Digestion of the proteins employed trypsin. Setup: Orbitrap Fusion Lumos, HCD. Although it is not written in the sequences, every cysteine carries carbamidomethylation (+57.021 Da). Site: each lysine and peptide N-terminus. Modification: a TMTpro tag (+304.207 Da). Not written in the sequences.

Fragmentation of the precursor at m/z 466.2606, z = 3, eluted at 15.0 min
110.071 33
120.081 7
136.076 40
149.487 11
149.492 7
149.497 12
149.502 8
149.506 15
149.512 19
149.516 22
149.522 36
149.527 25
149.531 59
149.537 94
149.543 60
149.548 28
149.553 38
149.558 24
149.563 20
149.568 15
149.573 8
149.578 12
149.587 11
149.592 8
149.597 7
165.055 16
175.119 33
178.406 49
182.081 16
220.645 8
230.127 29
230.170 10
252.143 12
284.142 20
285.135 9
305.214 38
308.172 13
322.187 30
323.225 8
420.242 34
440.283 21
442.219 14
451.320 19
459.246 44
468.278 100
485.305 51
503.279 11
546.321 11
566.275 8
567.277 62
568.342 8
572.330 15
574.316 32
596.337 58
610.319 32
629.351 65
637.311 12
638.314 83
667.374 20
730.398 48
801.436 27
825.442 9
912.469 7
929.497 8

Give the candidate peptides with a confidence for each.
YQATGLHFR (confident, 99%)

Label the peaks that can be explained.
immonium H	110.071
immonium F	120.081
immonium Y	136.076
y_1	175.119
y_3²⁺	230.127
tag ion	305.214
GLH internal	308.172
y_2	322.187
a_1	440.283
y_3-NH3	442.219
y_3	459.246
b_1	468.278
a_2	568.342
y_4	572.330
b_2	596.337
y_5	629.351
b_3	667.374
y_6	730.398
y_7	801.436
b_5	825.442
y_8-NH3	912.469
y_8	929.497

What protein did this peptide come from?
Ras GTPase-activating-like protein IQGAP3 (IQGAP3, Q86VI3), residues 93 to 101.